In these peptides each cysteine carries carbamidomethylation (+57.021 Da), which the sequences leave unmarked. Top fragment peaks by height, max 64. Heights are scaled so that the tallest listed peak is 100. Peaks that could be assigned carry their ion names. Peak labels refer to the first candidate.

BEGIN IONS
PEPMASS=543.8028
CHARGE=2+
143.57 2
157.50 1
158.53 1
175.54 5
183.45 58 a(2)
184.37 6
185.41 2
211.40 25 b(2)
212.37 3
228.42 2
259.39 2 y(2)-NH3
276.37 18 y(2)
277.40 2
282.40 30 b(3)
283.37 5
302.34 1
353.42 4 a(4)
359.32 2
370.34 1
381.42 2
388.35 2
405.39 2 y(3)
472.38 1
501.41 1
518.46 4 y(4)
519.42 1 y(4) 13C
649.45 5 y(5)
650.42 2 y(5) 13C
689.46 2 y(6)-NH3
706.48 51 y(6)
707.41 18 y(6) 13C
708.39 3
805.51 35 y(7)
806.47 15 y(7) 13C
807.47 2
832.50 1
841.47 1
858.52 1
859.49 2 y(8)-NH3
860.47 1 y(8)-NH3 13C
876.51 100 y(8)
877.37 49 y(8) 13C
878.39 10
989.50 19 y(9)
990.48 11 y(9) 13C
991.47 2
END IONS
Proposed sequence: PIAVGMIETR (prob. 99%)
Formula: C47H83N13O14S; Calculated monoisotopic mass: 1085.5903 Da; Source protein: Carboxysome shell protein CcmK (ccmK, Q10XY0); Organism: Trichodesmium erythraeum; Order taken from the database: T9-R10

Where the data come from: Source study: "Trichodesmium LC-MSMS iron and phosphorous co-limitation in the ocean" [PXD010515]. Origin (species): Trichodesmium erythraeum IMS101. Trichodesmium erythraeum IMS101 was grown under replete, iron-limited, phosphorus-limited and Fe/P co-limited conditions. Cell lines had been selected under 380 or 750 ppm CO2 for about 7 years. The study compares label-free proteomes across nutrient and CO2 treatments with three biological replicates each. Digestion enzyme: trypsin. Analysis was carried out on Orbitrap Fusion. Expect fragment mass errors of up to 0.5 m/z.